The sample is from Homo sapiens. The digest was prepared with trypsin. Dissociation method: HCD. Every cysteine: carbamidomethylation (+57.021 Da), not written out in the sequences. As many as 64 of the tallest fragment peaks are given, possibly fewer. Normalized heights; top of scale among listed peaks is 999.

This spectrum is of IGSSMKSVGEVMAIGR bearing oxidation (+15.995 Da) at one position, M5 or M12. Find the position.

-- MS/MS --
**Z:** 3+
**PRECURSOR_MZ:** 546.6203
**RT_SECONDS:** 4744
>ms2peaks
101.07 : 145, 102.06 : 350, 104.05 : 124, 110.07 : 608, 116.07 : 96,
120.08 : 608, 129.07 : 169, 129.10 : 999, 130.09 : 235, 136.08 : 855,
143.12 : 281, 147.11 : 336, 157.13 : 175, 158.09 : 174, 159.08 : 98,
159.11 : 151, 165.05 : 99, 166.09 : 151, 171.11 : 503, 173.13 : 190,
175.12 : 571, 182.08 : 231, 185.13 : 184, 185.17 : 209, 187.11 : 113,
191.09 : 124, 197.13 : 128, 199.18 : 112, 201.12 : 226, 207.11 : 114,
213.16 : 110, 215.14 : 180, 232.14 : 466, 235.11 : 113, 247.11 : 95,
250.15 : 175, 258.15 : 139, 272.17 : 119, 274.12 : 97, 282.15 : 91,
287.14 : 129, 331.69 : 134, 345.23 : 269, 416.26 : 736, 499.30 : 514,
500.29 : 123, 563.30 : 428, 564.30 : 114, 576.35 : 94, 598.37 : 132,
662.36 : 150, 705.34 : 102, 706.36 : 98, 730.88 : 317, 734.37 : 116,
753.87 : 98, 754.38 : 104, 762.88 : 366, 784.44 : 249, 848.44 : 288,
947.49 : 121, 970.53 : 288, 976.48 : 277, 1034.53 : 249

On the basis of y5 at 563.30, y8 at 848.44 and b10 at 976.48, the site that fits is M12, not M5. So it is M12: IGSSMKSVGEVM(+15.99)AIGR.

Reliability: almost certain
Fragment matches: y4 (416.26) | y1 (175.12) | y5-64 (499.30) | b2 (171.11) | y2 (232.14) | y5 (563.30) | y15^2 (762.88) | E immonium (102.06) | y15-64^2 (730.88) | y8 (848.44) | y10-64 (970.53) | a2 (143.12) | b10 (976.48) | y3 (345.23) | y8-64 (784.44) | y10 (1034.53) | y5-64^2 (250.15) | y1-17 (158.09) | y6 (662.36) | b3 (258.15) | y6^2 (331.69) | y6-64 (598.37) | M immonium (104.05) | y9 (947.49) | y14^2 (734.37) | y15-17^2 (754.38) | y15-18^2 (753.87) | y5^2 (282.15)